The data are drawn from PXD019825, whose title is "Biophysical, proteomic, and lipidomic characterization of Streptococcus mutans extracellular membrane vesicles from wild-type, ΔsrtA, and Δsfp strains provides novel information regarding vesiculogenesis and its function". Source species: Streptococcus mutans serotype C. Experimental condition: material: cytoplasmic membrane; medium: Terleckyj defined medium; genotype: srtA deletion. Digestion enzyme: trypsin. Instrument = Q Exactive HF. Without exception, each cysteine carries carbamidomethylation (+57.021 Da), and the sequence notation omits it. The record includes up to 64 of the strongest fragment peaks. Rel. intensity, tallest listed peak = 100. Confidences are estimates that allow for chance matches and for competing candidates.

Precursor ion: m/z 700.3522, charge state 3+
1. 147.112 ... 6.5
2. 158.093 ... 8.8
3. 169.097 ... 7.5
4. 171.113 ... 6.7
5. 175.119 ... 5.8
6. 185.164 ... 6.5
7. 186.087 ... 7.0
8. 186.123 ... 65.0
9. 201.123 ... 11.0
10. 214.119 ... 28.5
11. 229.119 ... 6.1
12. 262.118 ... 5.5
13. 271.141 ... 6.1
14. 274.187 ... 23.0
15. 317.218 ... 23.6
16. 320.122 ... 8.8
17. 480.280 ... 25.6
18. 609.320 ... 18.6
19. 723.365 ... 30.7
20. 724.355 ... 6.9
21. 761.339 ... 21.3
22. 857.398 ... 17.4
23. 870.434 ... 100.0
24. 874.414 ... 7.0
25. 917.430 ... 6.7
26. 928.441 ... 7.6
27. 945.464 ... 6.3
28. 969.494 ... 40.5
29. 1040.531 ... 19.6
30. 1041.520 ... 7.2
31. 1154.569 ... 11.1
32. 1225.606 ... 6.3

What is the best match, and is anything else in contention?
NVGFDIDLANAVFNEYGIK (near certain)

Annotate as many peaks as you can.
147.112 y1
158.093 int AN-CO
171.113 int AV
186.087 int AN
186.123 a2
201.123 int DI-CO
214.119 b2
229.119 int DI
262.118 int FN
271.141 b3
317.218 y3
320.122 int GFD
480.280 y4
609.320 y5
723.365 y6
761.339 b7
857.398 b8-NH3
870.434 y7
874.414 b8
928.441 b9-NH3
945.464 b9
969.494 y8
1040.531 y9
1154.569 y10
1225.606 y11

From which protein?
Amino acid ABC transporter substrate-binding protein (IGS65_002410, A0AAX1K3R8), residues 62 to 80.

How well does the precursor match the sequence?
With a calculated m/z of 700.3530, the error comes to -1.1 ppm.

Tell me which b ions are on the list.
b2, b3, b7, b8 and b9.